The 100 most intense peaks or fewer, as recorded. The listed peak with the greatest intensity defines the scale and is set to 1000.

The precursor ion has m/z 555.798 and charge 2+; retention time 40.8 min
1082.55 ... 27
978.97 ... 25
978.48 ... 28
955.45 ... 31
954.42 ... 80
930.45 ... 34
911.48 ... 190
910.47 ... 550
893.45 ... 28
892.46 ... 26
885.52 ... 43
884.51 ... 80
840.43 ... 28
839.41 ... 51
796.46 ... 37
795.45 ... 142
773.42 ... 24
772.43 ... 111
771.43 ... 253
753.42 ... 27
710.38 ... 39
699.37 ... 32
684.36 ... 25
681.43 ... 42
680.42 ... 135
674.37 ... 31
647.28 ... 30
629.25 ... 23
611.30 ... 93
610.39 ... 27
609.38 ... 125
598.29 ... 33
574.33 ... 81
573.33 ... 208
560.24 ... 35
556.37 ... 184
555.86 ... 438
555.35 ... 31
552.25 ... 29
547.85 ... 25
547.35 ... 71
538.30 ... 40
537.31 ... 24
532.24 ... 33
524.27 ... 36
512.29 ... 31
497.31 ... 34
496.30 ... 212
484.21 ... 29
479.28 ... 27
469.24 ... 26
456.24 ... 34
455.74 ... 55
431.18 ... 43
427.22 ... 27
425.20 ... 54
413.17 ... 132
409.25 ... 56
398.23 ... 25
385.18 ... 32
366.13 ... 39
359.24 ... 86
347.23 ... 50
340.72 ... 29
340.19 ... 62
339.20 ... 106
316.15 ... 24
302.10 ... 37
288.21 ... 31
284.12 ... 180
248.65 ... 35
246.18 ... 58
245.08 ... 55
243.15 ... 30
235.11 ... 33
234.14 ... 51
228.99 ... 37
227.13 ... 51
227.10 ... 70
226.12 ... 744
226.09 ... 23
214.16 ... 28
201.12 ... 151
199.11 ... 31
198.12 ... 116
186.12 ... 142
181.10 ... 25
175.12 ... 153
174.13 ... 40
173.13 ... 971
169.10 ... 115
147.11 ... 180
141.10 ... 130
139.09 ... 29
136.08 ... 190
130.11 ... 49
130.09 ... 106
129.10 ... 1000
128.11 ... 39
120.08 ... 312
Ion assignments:
175.12 → y(1) +R
288.21 → y(2) +L
359.24 → y(3) +A
496.30 → y(4) +H
609.38 → y(5) +L
680.42 → y(6) +A
340.72 → y(6) 2+
795.45 → y(7) +D
398.23 → y(7) 2+
910.47 → y(8) +N[+0.9840]
455.74 → y(8) 2+
512.29 → y(9) 2+ +I
201.12 → b(2) +SI
316.15 → b(3) +N[+0.9840]
431.18 → b(4) +D
479.28 → y(4)-NH3
892.46 → y(8)-H2O
893.45 → y(8)-NH3
413.17 → b(4)-H2O
484.21 → b(5)-H2O
173.13 → a(2)
302.10 → internal N[+0.9840]DA
174.13 → a(2) 13C
456.24 → y(8) 2+ 13C
796.46 → y(7) 13C
911.48 → y(8) 13C
Candidate sequences: {"SIN[+0.9840]DALHALR": "99%"}
Molecular formula: C47H79N15O16
Theoretical neutral mass: 1109.5829 Da
Backbone bonds with an ion: 9 of 9
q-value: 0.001
Measured neutral mass: 1109.581 Da
Order not shown by the fragments: none

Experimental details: Sample conditions: organism: Metallosphaera javensis; material: whole cells; treatment: none (host monoculture). The protein sample was treated with trypsin for digestion. The instrument was Orbitrap Exploris 480, and the fragmentation method was HCD.